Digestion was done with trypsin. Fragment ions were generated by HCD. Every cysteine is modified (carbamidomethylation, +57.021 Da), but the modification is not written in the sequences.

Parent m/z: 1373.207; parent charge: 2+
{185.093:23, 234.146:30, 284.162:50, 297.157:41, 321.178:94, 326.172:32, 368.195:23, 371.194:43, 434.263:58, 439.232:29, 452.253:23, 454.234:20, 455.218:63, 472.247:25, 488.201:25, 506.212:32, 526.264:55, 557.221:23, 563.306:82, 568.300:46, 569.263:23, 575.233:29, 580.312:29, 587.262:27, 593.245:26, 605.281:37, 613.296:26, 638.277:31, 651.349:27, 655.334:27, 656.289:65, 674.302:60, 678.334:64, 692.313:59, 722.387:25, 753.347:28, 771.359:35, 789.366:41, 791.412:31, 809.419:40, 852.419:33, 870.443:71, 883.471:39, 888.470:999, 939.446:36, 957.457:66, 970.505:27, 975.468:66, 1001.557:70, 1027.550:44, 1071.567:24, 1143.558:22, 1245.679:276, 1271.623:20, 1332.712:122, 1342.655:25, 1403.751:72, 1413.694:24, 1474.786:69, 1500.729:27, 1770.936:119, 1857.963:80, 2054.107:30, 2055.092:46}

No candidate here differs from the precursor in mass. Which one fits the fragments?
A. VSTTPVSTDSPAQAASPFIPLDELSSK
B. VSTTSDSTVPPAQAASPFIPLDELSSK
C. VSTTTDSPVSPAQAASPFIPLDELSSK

Best fit: C

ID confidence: 99%
Annotated peaks: 888.470 y8, 1245.679 y11, 1332.712 y12, 1770.936 y17, 321.178 y3, 563.306 y5, 1857.963 y18, 1403.751 y13, 1001.557 y9, 1474.786 y14, 957.457 b10-H2O, 975.468 b10, 678.334 y6, 455.218 int. PLDE, 674.302 b7-H2O, 692.313 b7, 434.263 y4, 526.264 int. PAQAAS, 284.162 int. SPV, 568.300 int. PLDEL, 1027.550 y20 2+, 371.194 b4-H2O, 789.366 b8, 297.157 int. PAQ, 605.281 b6, 771.359 b8-H2O, 326.172 int. PLD, 791.412 y7, 2054.107 y20, 234.146 y2, 580.312 int. PVSPAQ, 439.232 int. PAQAA, 655.334 int. PLDELS, 1500.729 b16, 970.505 y19-NH3 2+, 472.247 b5-H2O, 1342.655 b14, 1413.694 b15, 185.093 int. SP, 452.253 int. PVSPA, 368.195 int. PAQA, 1143.558 b12, 1271.623 b13